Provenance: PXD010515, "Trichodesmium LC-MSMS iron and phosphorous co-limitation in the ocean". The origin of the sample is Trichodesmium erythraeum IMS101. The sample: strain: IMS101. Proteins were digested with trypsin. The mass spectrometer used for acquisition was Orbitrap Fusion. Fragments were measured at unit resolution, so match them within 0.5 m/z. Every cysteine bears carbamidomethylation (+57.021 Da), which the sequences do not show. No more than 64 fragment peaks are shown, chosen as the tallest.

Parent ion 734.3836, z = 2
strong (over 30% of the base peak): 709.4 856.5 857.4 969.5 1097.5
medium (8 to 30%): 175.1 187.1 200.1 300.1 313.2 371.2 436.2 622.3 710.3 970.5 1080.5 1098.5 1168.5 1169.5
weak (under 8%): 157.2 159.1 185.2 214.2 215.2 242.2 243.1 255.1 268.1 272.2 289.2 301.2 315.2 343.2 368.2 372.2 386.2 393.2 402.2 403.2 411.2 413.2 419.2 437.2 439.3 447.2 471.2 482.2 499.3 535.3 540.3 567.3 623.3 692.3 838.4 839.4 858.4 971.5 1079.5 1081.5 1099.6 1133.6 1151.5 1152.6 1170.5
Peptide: GEIAQIFSSVFNR
Confidence in the match: very strong
Other possibilities: none
Chemical formula: C66H102N18O20
Precursor mass error: +0.6 ppm
Source protein: NmrA-like (Tery_3563, Q10YM7)
Position in protein: 207-219
Species: Trichodesmium erythraeum
Observed mass: 1466.753 Da
Order taken from the database: G1-E2
Interpreted peaks: y1 (175.1), y2 (289.2), y3 (436.2), y4 (535.3), y5 (622.3), y6 (709.4), y7 (856.5), y8 (969.5), y9 (1097.5), y10 (1168.5), b2 (187.1), b3 (300.1), b4 (371.2), b5 (499.3), y1-H2O (157.2), y3-NH3 (419.2), y6-NH3 (692.3), y7-H2O (838.4), y7-NH3 (839.4), y9-H2O (1079.5), y9-NH3 (1080.5), b5-NH3 (482.2), a2 (159.1), a4 (343.2), a5 (471.2), b4 isotope (372.2), y3 isotope (437.2), y5 isotope (623.3), y6 isotope (710.3), y7 isotope (857.4), y8 isotope (970.5), y9-NH3 isotope (1081.5), y9 isotope (1098.5), y10 isotope (1169.5)